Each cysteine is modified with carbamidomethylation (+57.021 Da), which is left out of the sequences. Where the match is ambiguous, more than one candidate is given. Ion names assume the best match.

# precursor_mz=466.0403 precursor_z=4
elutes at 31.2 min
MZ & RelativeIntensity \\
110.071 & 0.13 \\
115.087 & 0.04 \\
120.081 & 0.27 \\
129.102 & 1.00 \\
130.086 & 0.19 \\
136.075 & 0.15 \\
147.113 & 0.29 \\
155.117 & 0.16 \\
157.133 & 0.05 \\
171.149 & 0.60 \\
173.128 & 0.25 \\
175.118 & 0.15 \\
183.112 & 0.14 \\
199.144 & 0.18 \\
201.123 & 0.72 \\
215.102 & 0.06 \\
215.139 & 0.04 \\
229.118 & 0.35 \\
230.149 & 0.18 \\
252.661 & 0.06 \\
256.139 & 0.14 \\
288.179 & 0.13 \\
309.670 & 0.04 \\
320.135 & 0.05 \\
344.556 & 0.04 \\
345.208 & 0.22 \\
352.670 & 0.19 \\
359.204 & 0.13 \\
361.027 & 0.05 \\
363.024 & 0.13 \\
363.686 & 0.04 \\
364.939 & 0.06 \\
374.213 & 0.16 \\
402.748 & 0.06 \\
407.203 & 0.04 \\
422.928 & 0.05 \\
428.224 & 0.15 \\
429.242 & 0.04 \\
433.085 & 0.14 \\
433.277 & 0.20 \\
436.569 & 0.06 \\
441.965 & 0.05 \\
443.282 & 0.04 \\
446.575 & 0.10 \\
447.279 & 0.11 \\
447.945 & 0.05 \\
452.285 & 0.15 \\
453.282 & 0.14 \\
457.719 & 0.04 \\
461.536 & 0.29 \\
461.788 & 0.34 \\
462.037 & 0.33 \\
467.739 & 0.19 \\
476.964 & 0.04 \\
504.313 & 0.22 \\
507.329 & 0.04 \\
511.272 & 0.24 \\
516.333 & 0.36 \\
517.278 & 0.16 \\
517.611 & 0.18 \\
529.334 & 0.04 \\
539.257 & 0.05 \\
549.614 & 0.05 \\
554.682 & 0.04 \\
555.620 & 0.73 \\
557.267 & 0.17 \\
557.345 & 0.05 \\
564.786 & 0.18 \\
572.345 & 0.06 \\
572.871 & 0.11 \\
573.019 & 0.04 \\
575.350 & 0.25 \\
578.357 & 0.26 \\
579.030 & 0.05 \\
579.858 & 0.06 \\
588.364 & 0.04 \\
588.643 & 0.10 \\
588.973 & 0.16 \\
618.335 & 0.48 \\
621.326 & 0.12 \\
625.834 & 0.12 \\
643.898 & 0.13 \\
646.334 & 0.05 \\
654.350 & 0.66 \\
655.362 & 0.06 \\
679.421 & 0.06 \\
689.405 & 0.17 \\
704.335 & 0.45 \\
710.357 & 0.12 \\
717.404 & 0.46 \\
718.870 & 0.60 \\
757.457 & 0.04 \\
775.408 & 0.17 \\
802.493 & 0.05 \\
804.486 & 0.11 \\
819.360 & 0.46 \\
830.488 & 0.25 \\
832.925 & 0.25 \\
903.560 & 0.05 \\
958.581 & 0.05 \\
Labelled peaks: 120.081 is imm. F, 129.102 is y(1)-H2O, 130.086 is y(1)-NH3, 147.113 is y(1), 173.128 is a(2), 183.112 is b(2)-H2O, 201.123 is b(2), 252.661 is y(5)++, 288.179 is y(6)++, 309.670 is b(5)++, 344.556 is y(10)+++, 359.204 is b(6)++, 402.748 is y(8)++, 433.277 is y(4), 443.282 is y(9)-H2O++, 452.285 is y(9)++, 453.282 is b(12)+++, 461.536 is prec-H2O++++, 461.788 is prec-NH3++++, 462.037 is prec-NH3++++ isotope, 476.964 is b(13)+++, 504.313 is y(5), 507.329 is y(10)-H2O++, 516.333 is y(10)++, 529.334 is b(9)++, 557.345 is y(6)-H2O, 572.345 is b(16)+++, 572.871 is y(11)++, 575.350 is y(6), 579.858 is b(10)++, 618.335 is b(5), 643.898 is b(11)++, 679.421 is b(12)++, 689.405 is a(6), 717.404 is b(6), 802.493 is a(7), 804.486 is y(8), 830.488 is b(7), 903.560 is y(9), 958.581 is b(8)
Proposed sequence: TVRFNVLKVTKAAGTKK
Confidence: high, 99%
PTMs: none; Chemical formula: C84H149N25O22; Error: +0.6 ppm; Explained intensity: 45%; Backbone bonds with an ion: 11 of 16; Precursor neutral mass: 1860.132 Da; Order not shown by the fragments: T1-V2, R3-N5, G14-K16

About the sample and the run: The sample material stems from Homo sapiens. Digestion protease: trypsin. Fragmentation technique: HCD.